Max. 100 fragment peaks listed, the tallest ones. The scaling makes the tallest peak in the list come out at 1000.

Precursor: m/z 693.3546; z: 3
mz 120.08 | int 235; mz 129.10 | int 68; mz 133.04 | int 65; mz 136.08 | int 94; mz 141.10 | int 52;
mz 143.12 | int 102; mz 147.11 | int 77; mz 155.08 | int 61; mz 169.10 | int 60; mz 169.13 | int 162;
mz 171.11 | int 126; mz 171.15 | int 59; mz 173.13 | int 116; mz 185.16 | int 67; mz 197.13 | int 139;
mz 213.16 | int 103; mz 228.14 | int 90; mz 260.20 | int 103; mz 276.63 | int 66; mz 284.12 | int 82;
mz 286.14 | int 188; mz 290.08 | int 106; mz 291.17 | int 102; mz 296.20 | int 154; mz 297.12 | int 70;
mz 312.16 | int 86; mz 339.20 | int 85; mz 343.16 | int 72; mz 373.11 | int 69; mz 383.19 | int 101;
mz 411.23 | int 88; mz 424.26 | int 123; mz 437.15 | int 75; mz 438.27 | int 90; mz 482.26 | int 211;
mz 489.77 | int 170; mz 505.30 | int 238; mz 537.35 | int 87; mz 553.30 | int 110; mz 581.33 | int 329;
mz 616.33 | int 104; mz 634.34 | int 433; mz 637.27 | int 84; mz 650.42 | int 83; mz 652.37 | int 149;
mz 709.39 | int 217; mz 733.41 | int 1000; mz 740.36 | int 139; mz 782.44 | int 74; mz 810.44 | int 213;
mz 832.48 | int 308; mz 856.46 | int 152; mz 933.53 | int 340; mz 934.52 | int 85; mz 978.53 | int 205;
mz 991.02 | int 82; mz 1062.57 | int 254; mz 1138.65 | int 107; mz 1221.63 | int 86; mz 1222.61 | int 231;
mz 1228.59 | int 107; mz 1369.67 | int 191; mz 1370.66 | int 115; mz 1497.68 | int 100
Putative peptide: VADPVVQFC[Carbamidomethyl]ETVVESSALK
Conf.: secure
Lower-ranked matches: none found
Modifications: carbamidomethylation on C9
Molecular formula: C91H148N22O31S
Calculated mass: 2077.0402 Da
Bonds covered: 15 of 18
From protein: Elongation factor 2 family protein (TGME49_286080, S8GGS4)
Residues: 694-712
Measured neutral mass: 2077.042 Da
Fragment ions: 147.11 y1; 260.20 y2; 505.30 y5; 634.34 y6; 733.41 y7; 832.48 y8; 933.53 y9; 1062.57 y10; 1222.61 y11; 1369.67 y12; 171.11 b2; 286.14 b3; 383.19 b4; 482.26 b5; 581.33 b6; 709.39 b7; 856.46 b8; 129.10 y1-18; 616.33 y6-18; 740.36 y13-18^2; 143.12 a2; 169.13 PV-28 internal; 197.13 PV internal; 228.14 VQ internal; 284.12 ADP internal; 290.08 C[Carbamidomethyl]E internal; 296.20 PVV internal; 312.16 DPV internal; 411.23 DPVV internal; 424.26 PVVQ internal; 437.15 FC[Carbamidomethyl]E internal; 120.08 F immonium; 133.04 C(cam) immonium

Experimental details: Sample: Toxoplasma gondii ME49. The study asks how formin 1 (FRM1) in Toxoplasma gondii is positioned at the parasite apex and regulated during the switch from intracellular replication to motility. Proteins bound to beads, likely co-purifying with FRM1, were identified by mass spectrometry; this revealed a complex with a protein methyltransferase. The sample: strain: ME49; extract: in-gel tryptic digest. Digest: trypsin. The peptides were measured on Orbitrap Eclipse.